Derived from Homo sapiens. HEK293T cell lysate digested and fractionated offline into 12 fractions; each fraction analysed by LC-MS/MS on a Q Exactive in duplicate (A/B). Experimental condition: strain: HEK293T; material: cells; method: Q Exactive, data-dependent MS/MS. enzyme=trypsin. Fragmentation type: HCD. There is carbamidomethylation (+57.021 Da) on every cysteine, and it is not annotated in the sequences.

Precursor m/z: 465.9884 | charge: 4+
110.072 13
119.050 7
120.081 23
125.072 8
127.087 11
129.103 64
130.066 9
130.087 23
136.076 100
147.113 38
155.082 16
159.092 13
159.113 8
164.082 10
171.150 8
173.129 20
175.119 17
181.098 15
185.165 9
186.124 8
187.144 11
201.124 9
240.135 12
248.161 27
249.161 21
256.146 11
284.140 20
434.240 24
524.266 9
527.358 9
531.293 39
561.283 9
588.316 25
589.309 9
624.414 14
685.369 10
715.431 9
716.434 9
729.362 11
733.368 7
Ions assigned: y1 +K = 147.113, y2 +T = 248.161, y3 +W = 434.240, y4 +P = 531.293, y5 +G = 588.316, y6 +P = 685.369, b8^2 = 524.266, y1-H2O = 129.103, y1-NH3 = 130.087, a2 = 249.161, int PG-CO = 127.087, int PG = 155.082, int PW-CO = 256.146, int PW = 284.140, immonium Y = 136.076, immonium W = 159.092
Match: YLLRRDDDEPGPWTK (confident, 99%)
Mods: none
Molecular formula: C83H125N23O26
Error: +4.2 ppm
Backbone bonds with an ion: 7 of 14
Organism: Homo sapiens